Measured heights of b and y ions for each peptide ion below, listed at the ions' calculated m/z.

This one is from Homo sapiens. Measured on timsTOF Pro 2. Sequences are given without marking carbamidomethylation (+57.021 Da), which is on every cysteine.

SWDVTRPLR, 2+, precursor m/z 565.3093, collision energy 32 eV
274.119 93 b2
288.203 13 y2
385.256 98 y3
389.146 78 b3
488.214 31 b4
541.357 100 y4
589.262 88 b5
642.405 27 y5
741.473 28 y6
745.363 100 b6
856.500 40 y7
955.500 28 b8

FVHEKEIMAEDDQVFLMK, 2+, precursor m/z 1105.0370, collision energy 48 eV
278.153 14 y2
384.203 93 b3
513.246 58 b4
538.306 18 y4
641.341 45 b5
765.433 39 y6
770.383 21 b6
880.460 35 y7
883.467 100 b7
1014.508 75 b8
1085.545 58 b9
1124.529 28 y9
1195.566 56 y10
1214.587 20 b10
1326.607 79 y11
1439.691 70 y12
1568.734 31 y13

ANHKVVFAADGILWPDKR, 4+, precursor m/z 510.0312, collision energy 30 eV
303.214 100 y2
323.146 15 b3
418.241 12 y3
451.241 22 b4
492.785 13 y8^2
515.294 66 y4
527.277 5 b10^2
550.298 13 y9^2
550.310 5 b5
555.788 5 b11^2
649.378 23 b6
694.870 14 y12^2
701.373 23 y5
796.446 27 b7
814.457 21 y6
938.521 13 b9
1110.569 16 b11

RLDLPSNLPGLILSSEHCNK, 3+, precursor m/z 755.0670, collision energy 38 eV
261.156 38 y2
298.182 14 b5^2
385.219 58 b3
421.186 48 y3
431.180 30 y7^2
455.261 41 b8^2
487.722 97 y8^2
498.303 61 b4
532.298 27 b10^2
544.264 55 y9^2
558.245 24 y4
588.840 56 b11^2
600.806 100 y10^2
629.316 16 y11^2
677.843 12 y12^2
682.388 70 b6
687.288 86 y5
734.385 56 y13^2
774.320 48 y6
796.431 24 b7
861.352 39 y7
909.515 69 b8
974.436 61 y8
1059.044 25 b19^2
1063.589 28 b10
1087.520 41 y9
1176.674 64 b11
1200.604 26 y10
1257.626 45 y11
1289.758 14 b12
1354.678 14 y12

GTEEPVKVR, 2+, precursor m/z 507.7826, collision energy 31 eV
274.187 8 y2
288.119 3 b3
402.282 14 y3
417.162 3 b4
501.351 12 y4
514.214 4 b5
598.404 100 y5
727.446 17 y6
840.446 1 b8
856.489 11 y7

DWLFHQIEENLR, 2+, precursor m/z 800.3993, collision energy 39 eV
302.114 75 b2
415.198 59 b3
531.289 89 y4
660.331 89 y5
773.415 42 y6
901.474 100 y7
1038.533 95 y8
1185.601 55 y9